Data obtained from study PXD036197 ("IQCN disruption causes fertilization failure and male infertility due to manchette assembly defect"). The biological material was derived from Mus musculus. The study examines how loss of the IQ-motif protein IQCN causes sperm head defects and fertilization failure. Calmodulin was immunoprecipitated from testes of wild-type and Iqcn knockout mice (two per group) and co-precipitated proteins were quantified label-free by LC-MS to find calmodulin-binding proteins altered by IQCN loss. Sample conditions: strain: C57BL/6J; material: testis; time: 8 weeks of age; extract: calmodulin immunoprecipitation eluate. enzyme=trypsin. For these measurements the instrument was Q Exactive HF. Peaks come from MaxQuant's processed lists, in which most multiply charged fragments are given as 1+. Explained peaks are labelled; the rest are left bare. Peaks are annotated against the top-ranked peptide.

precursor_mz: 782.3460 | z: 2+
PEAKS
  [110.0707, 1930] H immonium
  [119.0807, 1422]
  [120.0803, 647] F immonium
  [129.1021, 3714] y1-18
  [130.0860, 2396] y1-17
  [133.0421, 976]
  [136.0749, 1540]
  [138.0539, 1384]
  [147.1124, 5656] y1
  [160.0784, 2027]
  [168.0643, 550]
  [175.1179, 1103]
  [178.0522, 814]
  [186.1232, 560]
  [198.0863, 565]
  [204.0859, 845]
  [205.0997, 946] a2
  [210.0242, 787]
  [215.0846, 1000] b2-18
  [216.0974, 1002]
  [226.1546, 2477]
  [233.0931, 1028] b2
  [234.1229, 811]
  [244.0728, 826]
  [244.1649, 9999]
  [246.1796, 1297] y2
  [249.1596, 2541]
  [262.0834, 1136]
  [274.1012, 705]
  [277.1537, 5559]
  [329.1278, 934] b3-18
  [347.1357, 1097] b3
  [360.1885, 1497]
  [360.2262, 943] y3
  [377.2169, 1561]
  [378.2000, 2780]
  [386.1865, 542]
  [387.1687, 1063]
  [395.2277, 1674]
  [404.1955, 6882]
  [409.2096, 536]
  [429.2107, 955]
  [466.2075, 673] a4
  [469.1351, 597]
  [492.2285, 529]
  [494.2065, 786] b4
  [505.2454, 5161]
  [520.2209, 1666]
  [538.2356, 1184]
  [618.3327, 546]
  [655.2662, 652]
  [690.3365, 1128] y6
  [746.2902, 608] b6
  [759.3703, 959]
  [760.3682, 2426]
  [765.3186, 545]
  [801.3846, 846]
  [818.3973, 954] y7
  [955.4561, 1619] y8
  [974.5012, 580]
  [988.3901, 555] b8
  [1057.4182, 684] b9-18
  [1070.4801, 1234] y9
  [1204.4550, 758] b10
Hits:
* MTNFDHQNSENVK [99%]
Molecular formula: C64H98N20O24S | Monoisotopic mass: 1562.6784 Da | Precursor mass error: -0.6 ppm | Bond coverage: 10 of 12 | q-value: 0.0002 | From protein: Afadin- and alpha-actinin-binding protein (Ssx2ip, Q8VC66) | Protein's organism: Mus musculus | Order taken from the database: M1-T2, S9-E10